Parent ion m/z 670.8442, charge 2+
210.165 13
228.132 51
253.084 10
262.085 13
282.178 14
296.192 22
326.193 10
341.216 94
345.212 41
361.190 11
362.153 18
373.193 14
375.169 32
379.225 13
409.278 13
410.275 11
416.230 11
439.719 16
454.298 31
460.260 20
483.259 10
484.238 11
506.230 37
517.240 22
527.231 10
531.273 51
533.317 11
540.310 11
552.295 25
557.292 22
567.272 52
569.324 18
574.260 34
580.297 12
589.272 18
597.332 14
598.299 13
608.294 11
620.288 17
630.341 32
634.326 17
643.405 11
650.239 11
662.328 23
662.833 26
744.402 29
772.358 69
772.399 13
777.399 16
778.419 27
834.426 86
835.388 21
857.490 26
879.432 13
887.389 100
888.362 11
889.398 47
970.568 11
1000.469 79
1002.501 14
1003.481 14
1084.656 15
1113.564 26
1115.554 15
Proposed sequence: LNIIDTPGHVDF
Match confidence: 0.98
PTMs: none; Theoretical neutral mass: 1339.6772 Da; Precursor error: -2.5 ppm; Share of listed intensity explained: 41%; Backbone bonds with an ion: 6 of 11; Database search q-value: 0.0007; Termini: one end was not made by the enzyme; Order not fixed by the main ion series: L1-N2, T6-P7, H9-F12
Labelled peaks:
b2 228.132
b3 341.216
b4 454.298
int(PGHVD) 506.230
y4 517.240
b5-NH3 552.295
y10++ 557.292
b5 569.324
y5 574.260
precursor-NH3++ 662.328
precursor-NH3++ isotope 662.833
y7 772.358
y8 887.389
y9 1000.469
y10 1113.564

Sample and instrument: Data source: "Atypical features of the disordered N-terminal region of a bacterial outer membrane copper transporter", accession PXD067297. Taxonomy: Caulobacter vibrioides NA1000. Sample details: strain: NA1000; medium: PYE. For digestion, trypsin was used. The mass spectrometer used for acquisition was timsTOF Pro.